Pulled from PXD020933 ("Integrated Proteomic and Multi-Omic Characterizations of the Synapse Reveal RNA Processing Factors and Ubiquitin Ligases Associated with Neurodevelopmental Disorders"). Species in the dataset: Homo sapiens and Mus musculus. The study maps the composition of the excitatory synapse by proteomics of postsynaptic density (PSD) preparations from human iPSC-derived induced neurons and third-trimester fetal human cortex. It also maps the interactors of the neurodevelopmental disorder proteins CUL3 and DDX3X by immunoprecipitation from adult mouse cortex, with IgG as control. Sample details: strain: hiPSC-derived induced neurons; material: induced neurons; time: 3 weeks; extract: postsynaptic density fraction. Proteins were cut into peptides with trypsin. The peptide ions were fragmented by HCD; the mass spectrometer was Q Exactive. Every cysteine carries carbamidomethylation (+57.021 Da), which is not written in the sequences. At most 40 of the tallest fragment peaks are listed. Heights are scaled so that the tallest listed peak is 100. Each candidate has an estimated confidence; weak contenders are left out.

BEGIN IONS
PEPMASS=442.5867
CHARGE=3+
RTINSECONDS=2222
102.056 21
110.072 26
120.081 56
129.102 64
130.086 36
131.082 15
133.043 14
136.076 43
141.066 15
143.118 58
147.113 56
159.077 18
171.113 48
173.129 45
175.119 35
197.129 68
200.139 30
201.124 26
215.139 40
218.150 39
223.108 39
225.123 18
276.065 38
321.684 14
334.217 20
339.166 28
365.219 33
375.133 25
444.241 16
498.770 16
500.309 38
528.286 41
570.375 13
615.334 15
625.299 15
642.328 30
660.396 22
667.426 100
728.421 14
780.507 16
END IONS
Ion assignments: 129.10 y1-H2O | 130.09 y1-NH3 | 133.04 immonium C(cam) | 143.12 a2 | 147.11 y1 | 171.11 b2 | 334.22 y6++ | 375.13 int(VCD) | 528.29 y9++ | 570.38 y5 | 667.43 y6 | 780.51 y7
Plausible peptides:
  VAVCDIPPRGLK selected as M+1	probable
Explained intensity: 38% | Bonds covered: 6 of 11 | Residues the ladder does not order: V1-A2, C4-D5, P8-L11